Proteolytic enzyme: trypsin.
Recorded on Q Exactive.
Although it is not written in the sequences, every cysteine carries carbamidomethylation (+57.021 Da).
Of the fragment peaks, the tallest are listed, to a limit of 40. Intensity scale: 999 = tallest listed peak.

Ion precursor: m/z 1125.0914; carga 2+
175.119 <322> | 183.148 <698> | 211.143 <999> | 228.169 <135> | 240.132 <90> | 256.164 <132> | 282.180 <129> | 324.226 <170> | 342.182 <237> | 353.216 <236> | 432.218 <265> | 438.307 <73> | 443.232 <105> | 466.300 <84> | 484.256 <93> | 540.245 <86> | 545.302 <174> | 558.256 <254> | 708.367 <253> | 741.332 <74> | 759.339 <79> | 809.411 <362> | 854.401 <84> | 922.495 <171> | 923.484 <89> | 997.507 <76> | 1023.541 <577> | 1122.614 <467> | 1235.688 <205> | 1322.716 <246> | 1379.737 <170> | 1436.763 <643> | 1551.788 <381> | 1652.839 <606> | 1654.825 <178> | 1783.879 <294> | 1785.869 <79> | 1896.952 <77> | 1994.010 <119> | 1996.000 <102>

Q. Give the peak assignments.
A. 175.119 is y1; 432.218 is y4; 545.302 is y5; 708.367 is y6; 809.411 is y7; 922.495 is y8; 1023.541 is y9; 1122.614 is y10; 1235.688 is y11; 1322.716 is y12; 1379.737 is y13; 1436.763 is y14; 1551.788 is y15; 1652.839 is y16; 1783.879 is y17; 1896.952 is y18; 1994.010 is y19; 997.507 is y19++; 256.164 is b3; 353.216 is b4; 466.300 is b5; 228.169 is a3; 438.307 is a5; 183.148 is internal LP-CO; 211.143 is internal LP; 282.180 is internal ALP; 324.226 is internal LPL; 342.182 is internal PLM; 443.232 is internal PLMT; 558.256 is internal PLMTD

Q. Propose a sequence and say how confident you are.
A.
* AALPLMTDGGSIVTLTYLGAER (almost certain)

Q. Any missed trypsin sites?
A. Zero.

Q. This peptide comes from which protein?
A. Enoyl-[acyl-carrier-protein] reductase [NADH] (fabI, A0A0K2G6S1), residues 128 to 149.

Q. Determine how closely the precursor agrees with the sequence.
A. The deviation from the calculated m/z of 1125.0959 is -4.0 ppm.

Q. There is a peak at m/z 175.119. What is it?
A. That's y1 at m/z 175.119, in other words the last residue (R), charge 1+.